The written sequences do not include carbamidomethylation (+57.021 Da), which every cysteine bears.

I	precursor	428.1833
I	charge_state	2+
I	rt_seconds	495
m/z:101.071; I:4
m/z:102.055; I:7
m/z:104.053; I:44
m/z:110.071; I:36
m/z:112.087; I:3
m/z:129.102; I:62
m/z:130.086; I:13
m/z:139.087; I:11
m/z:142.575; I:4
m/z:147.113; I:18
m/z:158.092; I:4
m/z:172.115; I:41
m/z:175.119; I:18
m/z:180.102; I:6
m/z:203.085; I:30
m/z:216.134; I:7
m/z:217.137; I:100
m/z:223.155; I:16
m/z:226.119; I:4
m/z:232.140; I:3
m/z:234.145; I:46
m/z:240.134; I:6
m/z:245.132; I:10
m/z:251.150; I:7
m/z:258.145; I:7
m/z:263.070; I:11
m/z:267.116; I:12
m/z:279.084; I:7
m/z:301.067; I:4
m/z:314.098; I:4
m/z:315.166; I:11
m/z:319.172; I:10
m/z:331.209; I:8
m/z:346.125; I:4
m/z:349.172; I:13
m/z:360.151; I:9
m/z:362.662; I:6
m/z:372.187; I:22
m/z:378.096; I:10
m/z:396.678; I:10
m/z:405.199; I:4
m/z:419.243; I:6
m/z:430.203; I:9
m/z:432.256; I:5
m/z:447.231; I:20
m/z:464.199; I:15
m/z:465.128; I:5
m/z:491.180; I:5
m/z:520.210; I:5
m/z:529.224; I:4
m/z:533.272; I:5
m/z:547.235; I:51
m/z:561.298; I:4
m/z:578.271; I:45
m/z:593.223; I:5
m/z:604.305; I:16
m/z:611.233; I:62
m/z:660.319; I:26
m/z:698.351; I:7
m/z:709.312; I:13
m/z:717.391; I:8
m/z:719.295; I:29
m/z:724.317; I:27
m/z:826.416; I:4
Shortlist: {"MIM(ox)DDSK": "99%"}
Elemental formula: C33H58N8O14S2 | Share of listed intensity explained: 51% | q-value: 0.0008 | Measured neutral mass: 854.352 Da | Order not fixed by the main ion series: none
Annotation:
a2 217.137
y5 611.233
y1-H2O 129.102
y5-CH4SO 547.235
y2 234.145
imm(M) 104.053
y6 724.317
y6-CH4SO 660.319
y1 147.113
y4 464.199
y1-NH3 130.086
y3 349.172
b2 245.132
internal M(ox)DD 378.096
y2-H2O 216.134
y6(2+) 362.662
internal M(ox)DDS 465.128
y5-H2O 593.223
internal IM(ox)DD 491.180

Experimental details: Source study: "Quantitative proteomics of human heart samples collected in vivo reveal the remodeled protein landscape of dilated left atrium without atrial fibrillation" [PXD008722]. The sample was obtained from Homo sapiens. Sample details: material: right atrium biopsy; clinical group: mitral valve regurgitation; fraction: 1. The digesting enzyme was trypsin. Instrument used: Q Exactive. Fragmentation used: HCD.